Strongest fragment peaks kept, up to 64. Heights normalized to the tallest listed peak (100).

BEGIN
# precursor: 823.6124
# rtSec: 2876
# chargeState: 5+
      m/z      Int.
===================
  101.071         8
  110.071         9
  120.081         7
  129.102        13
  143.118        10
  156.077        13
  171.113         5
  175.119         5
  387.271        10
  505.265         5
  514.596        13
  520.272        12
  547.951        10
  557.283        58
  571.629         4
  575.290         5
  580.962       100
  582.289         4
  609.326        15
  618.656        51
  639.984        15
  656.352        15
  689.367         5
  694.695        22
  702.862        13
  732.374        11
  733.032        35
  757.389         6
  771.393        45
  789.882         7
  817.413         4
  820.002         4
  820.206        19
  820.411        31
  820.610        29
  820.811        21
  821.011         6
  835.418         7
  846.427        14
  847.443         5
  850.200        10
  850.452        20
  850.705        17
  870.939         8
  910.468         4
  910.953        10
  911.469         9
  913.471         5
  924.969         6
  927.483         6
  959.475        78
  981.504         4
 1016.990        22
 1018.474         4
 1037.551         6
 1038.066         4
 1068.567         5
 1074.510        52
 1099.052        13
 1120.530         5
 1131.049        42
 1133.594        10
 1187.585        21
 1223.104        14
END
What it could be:
1) ERVPSGMHARPSVHQALLDDPELDEEISRICMDVLR (90%)
Mods: none
Theoretical neutral mass: 4113.0194 Da
Error: +1.5 ppm
Share of listed intensity explained: 77%
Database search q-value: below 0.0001
Protein: 3'-phosphate/5'-hydroxy nucleic acid ligase (Amuc_0909, B2UQK6)
Position in protein: 98-133
Protein's organism: Akkermansia muciniphila
Fragment matches:
101.071 → Q immonium
110.071 → H immonium
175.119 → y1
387.271 → y3
514.596 → b14^3+
557.283 → b15^3+
580.962 → b16^3+
618.656 → b17^3+
639.984 → y16^3+
656.352 → b18^3+
694.695 → b19^3+
702.862 → b13^2+
732.374 → y12^2+
733.032 → b20^3+
771.393 → b14^2+
789.882 → y13^2+
820.002 → precursor-18^5+
820.206 → precursor-17^5+
820.411 → precursor-17^5+ iso1
820.610 → precursor-17^5+ iso2
820.811 → precursor-17^5+ iso3
835.418 → b15^2+
846.427 → y14^2+
870.939 → b16^2+
910.953 → y15^2+
927.483 → b17^2+
959.475 → y16^2+
1016.990 → y17^2+
1074.510 → y18^2+
1099.052 → b20^2+
1131.049 → y19^2+
1187.585 → y20^2+
1223.104 → y21^2+

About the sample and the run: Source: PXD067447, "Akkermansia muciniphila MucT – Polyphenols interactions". The analysed material came from Akkermansia muciniphila ATCC BAA-835. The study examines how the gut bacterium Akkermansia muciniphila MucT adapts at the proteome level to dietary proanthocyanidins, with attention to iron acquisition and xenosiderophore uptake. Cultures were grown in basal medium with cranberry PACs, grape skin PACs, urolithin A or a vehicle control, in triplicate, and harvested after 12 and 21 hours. Sample conditions: strain: MucT (ATCC BAA-835); material: cells; medium: basal medium; treatment: vehicle control; time: 21 h. The digesting enzyme was trypsin. These are HCD spectra acquired on Orbitrap Exploris 480.